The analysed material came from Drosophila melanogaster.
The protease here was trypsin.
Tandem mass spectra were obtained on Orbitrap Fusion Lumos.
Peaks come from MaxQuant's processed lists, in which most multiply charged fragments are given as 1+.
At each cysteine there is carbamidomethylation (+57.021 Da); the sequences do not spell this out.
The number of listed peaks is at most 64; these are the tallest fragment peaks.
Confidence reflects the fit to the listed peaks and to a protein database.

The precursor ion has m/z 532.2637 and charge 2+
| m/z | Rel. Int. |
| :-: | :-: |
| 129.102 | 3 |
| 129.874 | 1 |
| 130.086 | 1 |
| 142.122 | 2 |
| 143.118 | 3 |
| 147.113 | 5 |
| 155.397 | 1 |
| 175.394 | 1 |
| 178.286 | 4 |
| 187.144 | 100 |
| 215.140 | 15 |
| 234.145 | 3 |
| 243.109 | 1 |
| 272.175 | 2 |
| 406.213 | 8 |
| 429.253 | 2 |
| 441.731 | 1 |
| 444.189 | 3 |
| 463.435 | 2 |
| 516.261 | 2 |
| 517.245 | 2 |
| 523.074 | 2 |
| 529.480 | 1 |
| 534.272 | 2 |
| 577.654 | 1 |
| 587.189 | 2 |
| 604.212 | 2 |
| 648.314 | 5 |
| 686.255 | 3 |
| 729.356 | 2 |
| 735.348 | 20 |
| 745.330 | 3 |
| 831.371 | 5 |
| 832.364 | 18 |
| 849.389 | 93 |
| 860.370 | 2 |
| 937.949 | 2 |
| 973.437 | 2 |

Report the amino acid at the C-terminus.
That is lysine (K).

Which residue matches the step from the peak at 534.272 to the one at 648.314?
Taking the difference yields 114.042, in agreement with asparagine (N), residue mass 114.043.

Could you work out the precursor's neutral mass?
1062.513 Da, found by subtracting 1.00728 from the m/z and multiplying the difference by 2.

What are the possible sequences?
TINSNQCVK
Estimated confidence: 99%

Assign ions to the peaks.
187.144  a2
849.389  y7
735.348  y6
832.364  y7-17
215.140  b2
406.213  y3
648.314  y5
147.113  y1
129.102  y1-18
534.272  y4
516.261  y4-18
517.245  y4-17
243.109  NQ internal
130.086  y1-17

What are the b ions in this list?
b2.

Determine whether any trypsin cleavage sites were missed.
Zero missed sites.

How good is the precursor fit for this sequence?
The mass error is +0.1 ppm, as the calculated m/z is 532.2637.

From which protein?
Large ribosomal subunit protein uL6 (RpL9, P50882), residues 3 to 11.